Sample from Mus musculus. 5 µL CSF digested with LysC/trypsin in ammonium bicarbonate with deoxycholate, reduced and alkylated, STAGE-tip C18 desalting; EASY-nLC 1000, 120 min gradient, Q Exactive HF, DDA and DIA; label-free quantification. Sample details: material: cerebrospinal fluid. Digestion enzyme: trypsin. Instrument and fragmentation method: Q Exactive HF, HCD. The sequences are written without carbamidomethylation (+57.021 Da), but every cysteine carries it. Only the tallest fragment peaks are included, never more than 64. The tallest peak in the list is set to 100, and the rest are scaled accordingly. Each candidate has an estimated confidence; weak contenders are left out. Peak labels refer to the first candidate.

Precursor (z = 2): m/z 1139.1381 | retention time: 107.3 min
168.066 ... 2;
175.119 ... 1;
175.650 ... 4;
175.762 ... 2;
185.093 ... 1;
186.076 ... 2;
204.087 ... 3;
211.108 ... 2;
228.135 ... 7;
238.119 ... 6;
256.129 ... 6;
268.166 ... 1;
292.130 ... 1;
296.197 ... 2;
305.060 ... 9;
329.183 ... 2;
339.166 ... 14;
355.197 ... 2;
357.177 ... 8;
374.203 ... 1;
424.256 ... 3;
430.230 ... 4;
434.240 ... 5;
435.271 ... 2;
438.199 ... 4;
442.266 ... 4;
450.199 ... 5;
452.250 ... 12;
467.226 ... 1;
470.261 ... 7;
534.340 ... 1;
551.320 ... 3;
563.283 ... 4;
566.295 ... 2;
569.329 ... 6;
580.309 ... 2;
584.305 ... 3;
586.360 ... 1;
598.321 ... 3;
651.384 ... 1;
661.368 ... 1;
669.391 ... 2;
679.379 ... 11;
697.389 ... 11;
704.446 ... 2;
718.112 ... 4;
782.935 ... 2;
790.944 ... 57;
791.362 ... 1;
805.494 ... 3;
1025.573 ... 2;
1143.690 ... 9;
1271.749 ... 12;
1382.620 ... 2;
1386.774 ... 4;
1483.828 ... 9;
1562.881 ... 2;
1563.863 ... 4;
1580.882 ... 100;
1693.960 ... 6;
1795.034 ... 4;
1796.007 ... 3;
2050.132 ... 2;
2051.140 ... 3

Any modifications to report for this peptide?
Negative.

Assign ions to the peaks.
| m/z | ion |
|---|---|
| 175.119 | y1 |
| 435.271 | y3 |
| 534.340 | y4 |
| 704.446 | y6 |
| 805.494 | y7 |
| 1143.690 | y10 |
| 1271.749 | y11 |
| 1386.774 | y12 |
| 1483.828 | y13 |
| 1580.882 | y14 |
| 790.944 | y14++ |
| 1693.960 | y15 |
| 2050.132 | y19 |
| 1025.573 | y19++ |
| 228.135 | b2 |
| 584.305 | b6 |
| 697.389 | b7 |
| 1562.881 | y14-H2O |
| 1563.863 | y14-NH3 |
| 211.108 | b2-NH3 |
| 566.295 | b6-H2O |
| 679.379 | b7-H2O |
| 669.391 | a7 |
| 185.093 | internal PS |
| 238.119 | internal PSA-H2O |
| 256.129 | internal PSA |
| 357.177 | internal PSAT |
| 438.199 | internal PPDQ |
| 470.261 | internal PSATL |
| 2051.140 | y19 M+1 |

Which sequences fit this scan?
VQPSATLPPDQPQITGLVLFR (almost certain)

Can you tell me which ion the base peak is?
The peak at m/z 1580.882 comes from y14, that is, the last 14 residues (PPDQPQITGLVLFR), charge 1+.